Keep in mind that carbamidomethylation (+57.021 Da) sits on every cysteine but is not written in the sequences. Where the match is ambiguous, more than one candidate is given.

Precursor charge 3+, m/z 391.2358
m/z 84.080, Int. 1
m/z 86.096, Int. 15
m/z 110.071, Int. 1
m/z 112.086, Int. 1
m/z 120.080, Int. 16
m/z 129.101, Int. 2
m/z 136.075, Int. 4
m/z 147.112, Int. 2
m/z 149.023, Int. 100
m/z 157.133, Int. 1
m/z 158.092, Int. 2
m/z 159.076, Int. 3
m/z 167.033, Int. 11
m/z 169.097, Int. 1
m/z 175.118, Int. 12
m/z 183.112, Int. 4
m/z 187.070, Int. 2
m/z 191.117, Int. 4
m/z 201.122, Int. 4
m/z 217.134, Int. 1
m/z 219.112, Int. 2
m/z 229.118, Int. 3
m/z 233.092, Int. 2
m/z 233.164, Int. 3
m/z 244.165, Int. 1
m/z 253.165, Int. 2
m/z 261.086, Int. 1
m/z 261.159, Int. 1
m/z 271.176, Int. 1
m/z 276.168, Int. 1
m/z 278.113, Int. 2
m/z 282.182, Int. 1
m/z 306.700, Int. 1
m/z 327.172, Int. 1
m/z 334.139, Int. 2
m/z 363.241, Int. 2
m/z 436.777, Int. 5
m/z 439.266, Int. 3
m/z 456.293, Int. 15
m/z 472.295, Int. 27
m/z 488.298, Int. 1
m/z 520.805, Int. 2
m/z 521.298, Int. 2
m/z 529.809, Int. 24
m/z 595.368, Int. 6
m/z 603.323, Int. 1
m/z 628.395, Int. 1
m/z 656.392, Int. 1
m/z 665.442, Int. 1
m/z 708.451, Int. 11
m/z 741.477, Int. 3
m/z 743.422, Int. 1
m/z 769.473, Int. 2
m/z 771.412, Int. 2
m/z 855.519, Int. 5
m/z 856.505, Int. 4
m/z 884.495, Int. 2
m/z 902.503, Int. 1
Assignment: LDAFLRPALR - very strong, 99%
Modified residues: none
Monoisotopic mass: 1170.6873 Da
Precursor error: -1.5 ppm
Bond coverage: 8 of 9
Protein match: Tetratricopeptide repeat-containing protein (TGME49_223710, A0A125YL51)
Observed mass: 1170.686 Da
Fragment assignments:
Imm-L/I	86.096
Imm-R-NH3	112.086
Imm-F	120.080
y(1)-NH3	158.092
int(DA-CO)	159.076
int(PA)	169.097
y(1)	175.118
int(DA)	187.070
int(AF-CO)	191.117
a(2)	201.122
int(AF)	219.112
b(2)	229.118
int(FL-CO)	233.164
int(FL)	261.159
y(2)-NH3	271.176
int(PAL)	282.182
y(5)++	306.700
int(DAF)	334.139
y(6)++	363.241
y(7)++	436.777
y(4)-NH3	439.266
y(4)	456.293
y(8)++	472.295
int(AFLR)	488.298
y(9)-H2O++	520.805
y(9)-NH3++	521.298
y(9)++	529.809
y(5)-NH3	595.368
y(6)-NH3	708.451
y(7)-NH3	855.519
a(8)	856.505
b(8)	884.495

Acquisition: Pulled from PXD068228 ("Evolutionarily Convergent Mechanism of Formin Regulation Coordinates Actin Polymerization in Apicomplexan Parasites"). The biological material was derived from Toxoplasma gondii ME49. Sample conditions: strain: ME49; extract: in-gel tryptic digest. Digestion: trypsin. Run on Orbitrap Eclipse.